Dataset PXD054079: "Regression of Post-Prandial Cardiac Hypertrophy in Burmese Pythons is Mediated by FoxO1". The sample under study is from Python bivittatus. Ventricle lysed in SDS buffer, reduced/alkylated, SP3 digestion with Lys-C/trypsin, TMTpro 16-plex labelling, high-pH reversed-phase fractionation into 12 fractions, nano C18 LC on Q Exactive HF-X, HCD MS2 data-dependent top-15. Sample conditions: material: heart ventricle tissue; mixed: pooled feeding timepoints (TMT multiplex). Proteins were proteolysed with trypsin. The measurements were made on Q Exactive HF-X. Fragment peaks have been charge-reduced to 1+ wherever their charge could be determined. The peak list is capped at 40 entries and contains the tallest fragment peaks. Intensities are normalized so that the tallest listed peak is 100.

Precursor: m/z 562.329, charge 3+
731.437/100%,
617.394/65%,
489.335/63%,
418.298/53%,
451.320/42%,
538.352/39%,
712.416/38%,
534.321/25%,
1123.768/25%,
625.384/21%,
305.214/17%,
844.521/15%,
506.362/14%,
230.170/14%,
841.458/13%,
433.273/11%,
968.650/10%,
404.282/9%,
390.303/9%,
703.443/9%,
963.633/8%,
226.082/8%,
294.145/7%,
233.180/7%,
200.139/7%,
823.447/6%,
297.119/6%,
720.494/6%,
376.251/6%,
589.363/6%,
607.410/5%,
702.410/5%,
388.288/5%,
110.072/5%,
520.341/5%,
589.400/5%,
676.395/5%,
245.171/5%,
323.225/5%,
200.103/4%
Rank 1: [+304.2071]-LAQNLESSSK[+304.2071] (0.99)
Mods: a TMTpro tag on the N-terminus and a TMTpro tag on K10 | Theoretical neutral mass: 1683.9652 Da | Share of listed intensity explained: 71% | Bonds covered: 9 of 9 | Species: Python bivittatus | Order not shown by the fragments: none
Peak identities: 200.103: internal AQ, 305.214: intact tag, 390.303: a1, 418.298: b1, 451.320: y1, 489.335: b2, 520.341: y2-H2O, 538.352: y2, 589.400: a3, 617.394: b3, 625.384: y3, 703.443: a4, 712.416: y4, 731.437: b4, 823.447: y5-H2O, 841.458: y5, 844.521: b5